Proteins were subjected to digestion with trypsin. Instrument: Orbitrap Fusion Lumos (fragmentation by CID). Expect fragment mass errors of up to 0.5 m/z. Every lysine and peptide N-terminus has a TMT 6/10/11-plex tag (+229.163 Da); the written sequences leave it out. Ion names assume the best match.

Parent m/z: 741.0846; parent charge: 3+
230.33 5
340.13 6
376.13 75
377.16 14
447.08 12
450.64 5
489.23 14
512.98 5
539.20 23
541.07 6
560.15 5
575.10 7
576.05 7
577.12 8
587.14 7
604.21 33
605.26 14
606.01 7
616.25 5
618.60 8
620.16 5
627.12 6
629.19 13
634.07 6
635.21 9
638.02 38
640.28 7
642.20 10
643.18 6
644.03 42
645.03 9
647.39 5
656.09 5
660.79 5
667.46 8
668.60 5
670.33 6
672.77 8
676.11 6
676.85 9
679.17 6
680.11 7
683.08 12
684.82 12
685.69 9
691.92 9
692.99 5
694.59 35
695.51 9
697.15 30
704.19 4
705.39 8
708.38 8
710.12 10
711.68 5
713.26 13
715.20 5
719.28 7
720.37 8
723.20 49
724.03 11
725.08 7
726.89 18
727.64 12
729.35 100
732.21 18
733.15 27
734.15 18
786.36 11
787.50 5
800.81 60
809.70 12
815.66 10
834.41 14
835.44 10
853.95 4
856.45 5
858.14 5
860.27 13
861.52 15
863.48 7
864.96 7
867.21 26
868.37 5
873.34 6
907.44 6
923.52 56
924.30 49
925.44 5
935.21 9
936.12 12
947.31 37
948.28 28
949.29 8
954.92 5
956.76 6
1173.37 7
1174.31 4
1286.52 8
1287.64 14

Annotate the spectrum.
376.13 = y1+ +K, 489.23 = y2+ +I, 604.21 = y3+ +D, 733.15 = y4+ +E, 834.41 = y5+ +T, 935.21 = y6+ +T, 638.02 = y9++ +PEI, 873.34 = y14++, 575.10 = b3+ +VFV, 860.27 = b6+ +GDL, 1173.37 = b9+ +SPE, 1286.52 = b10+ +I, 644.03 = b10++, 694.59 = b11++ +T, 809.70 = b13++ +TE, 867.21 = b14++ +D, 923.52 = b15++ +I, 715.20 = y4-H2O+, 786.36 = y12-H2O++, 947.31 = b7+ or y15++, 377.16 = y1+ iso1, 605.26 = y3+ iso1, 835.44 = y5+ iso1, 1174.31 = b9+ iso1

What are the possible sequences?
VFVGDLSPEITTEDIK [near certain, 99%]

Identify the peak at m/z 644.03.
Assignment for m/z 644.03: b10++, i.e. the first 10 residues (VFVGDLSPEI), charge 2+.